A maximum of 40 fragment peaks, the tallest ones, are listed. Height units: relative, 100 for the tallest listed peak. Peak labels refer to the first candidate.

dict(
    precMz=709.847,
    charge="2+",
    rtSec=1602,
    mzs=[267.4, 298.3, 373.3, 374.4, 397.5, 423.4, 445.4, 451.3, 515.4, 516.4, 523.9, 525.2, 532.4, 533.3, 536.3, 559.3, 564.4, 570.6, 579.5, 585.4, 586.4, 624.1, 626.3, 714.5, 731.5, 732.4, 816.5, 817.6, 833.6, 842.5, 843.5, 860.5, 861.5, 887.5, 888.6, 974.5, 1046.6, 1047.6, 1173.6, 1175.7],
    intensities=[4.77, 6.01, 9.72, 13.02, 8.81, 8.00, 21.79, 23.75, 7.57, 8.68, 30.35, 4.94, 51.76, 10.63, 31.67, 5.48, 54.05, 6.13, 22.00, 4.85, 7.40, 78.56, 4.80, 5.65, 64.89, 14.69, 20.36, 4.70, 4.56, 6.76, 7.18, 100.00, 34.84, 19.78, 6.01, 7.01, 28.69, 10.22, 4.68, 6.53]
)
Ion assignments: b4 373.3; y3 374.4; y4 445.4; y9++ 523.9; y5 532.4; y5 iso1 533.3; b5 559.3; y10-H2O++ 579.5; y6-H2O 585.4; y6-NH3 586.4; y11++ 624.1; y7-NH3 714.5; y7 731.5; y7 iso1 732.4; b7 816.5; b7 iso1 817.6; y8-H2O 842.5; y8-NH3 843.5; y8 860.5; y8 iso1 861.5; b8 887.5; b8 iso1 888.6; b9 974.5; y9 1046.6; y9 iso1 1047.6; b11 1173.6; y10 1175.7
Best match: TAAEK[Carboxymethyl]EQASAQAR
ID confidence: 75%
Alternative assignments: n/a

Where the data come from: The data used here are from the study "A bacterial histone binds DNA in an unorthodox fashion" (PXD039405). The sample: organism: Bdellovibrio bacteriovorus; material: cells; extract: sucrose gradient top fraction (soluble cytosolic proteins); method: LTQ Orbitrap Velos, CID, 120 min stepped gradient. Proteolytic enzyme: trypsin. How were the ions fragmented? By CID. MS2 resolution: low (0.5 m/z tolerance).